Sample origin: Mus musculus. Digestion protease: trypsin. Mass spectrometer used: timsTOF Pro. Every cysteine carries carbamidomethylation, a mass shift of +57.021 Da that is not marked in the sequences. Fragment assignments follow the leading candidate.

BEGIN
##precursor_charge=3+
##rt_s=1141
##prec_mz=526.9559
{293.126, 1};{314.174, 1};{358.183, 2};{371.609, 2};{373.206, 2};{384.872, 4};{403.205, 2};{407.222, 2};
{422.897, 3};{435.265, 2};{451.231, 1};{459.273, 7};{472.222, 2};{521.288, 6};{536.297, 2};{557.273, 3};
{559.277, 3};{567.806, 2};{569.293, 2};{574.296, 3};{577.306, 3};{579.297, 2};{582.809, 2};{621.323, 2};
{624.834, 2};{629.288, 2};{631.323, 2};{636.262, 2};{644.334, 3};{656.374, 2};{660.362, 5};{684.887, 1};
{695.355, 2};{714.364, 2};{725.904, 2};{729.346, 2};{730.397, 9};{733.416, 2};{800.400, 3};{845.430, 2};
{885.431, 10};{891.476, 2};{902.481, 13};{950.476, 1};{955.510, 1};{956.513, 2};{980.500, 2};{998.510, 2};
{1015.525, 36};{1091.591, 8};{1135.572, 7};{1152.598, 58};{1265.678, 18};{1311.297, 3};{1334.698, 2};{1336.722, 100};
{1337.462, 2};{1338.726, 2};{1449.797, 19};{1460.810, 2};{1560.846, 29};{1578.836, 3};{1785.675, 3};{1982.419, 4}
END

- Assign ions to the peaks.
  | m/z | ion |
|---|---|
| 314.17 | b3 |
| 459.27 | y4 |
| 521.29 | p-NH3 3+ |
| 557.27 | y5-NH3 |
| 567.81 | y10-H2O 2+ |
| 574.30 | y5 |
| 624.83 | y11-NH3 2+ |
| 644.33 | b12-H2O 2+ |
| 660.36 | y12-NH3 2+ |
| 730.40 | y6 |
| 845.43 | y7 |
| 885.43 | y8-NH3 |
| 998.51 | y9-NH3 |
| 1015.53 | y9 |
| 1135.57 | y10-NH3 |
| 1152.60 | y10 |
| 1265.68 | y11 |
| 1336.72 | y12 |
| 1449.80 | y13 |
| 1578.84 | p |

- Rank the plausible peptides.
  EIAIHIGDRDNAVR
Est. probability: 99%

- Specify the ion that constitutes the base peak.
  The peak at m/z 1336.722 is y12: the last 12 residues (AIHIGDRDNAVR), charge 1+.

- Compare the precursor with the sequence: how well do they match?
  Error in ppm: +11.7 (calculated m/z 526.9497).

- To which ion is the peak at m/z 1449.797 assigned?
  At m/z 1449.797 the ion is y13, which denotes the last 13 residues (IAIHIGDRDNAVR), charge 1+.